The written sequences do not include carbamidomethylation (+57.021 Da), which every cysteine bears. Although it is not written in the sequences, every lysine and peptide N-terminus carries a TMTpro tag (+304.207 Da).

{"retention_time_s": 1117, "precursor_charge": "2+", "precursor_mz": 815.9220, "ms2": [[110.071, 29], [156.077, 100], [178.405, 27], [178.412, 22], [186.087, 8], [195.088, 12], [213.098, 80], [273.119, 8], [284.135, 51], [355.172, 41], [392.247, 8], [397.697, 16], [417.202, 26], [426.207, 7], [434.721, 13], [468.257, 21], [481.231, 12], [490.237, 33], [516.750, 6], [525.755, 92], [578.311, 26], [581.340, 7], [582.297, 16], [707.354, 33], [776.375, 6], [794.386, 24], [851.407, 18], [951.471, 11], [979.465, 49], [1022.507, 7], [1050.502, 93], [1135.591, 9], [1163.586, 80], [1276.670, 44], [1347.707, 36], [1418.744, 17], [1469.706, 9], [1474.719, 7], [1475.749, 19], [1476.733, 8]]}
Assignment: SADESGQALLAAGH [confident]
Modified residues: only the fixed ones; Molecular formula: C62[13C]7H112N18[15N]2O25; Calculated monoisotopic mass: 1629.8283 Da; Share of listed intensity explained: 72%; Backbone bonds with an ion: 12 of 13; Precursor neutral mass: 1629.829 Da; Peptide ends: one end was not made by the enzyme; Residues the ladder does not order: A2-D3
Peaks accounted for:
mz,ion
110.071,Imm-H
156.077,y1
186.087,GQ internal
195.088,y2-H2O
213.098,y2
273.119,SGQ internal
284.135,y3
355.172,y4
392.247,b1
468.257,y5
578.311,b3
581.340,y6
707.354,b4
776.375,b5-H2O
794.386,b5
851.407,b6
951.471,a7
979.465,b7
1022.507,a8
1050.502,b8
1135.591,a9
1163.586,b9
1276.670,b10
1347.707,b11
1418.744,b12

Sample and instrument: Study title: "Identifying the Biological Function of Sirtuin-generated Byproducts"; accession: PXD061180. Derived from Homo sapiens. HCT116 NP-40 lysates treated 30 min with 1 mM metabolite or water, heated 48-58 °C, soluble fraction pooled, SP3 trypsin/LysC digestion, TMTpro labelling, basic RP fractionation (12 fractions), nanoLC-MS/MS on Orbitrap Fusion Lumos, HCD MS2. Sample details: strain: HCT116; material: cell lysate; extract: soluble fraction after 48-58 °C heat gradient; multiplexed treatments: water control, O-acetyl-ADP-ribose, ADP-ribose, nicotinamide, NAD, AMP (1 mM each). Peptides were produced with trypsin as the protease. The peptide ions were fragmented by HCD; the mass spectrometer was Orbitrap Fusion Lumos.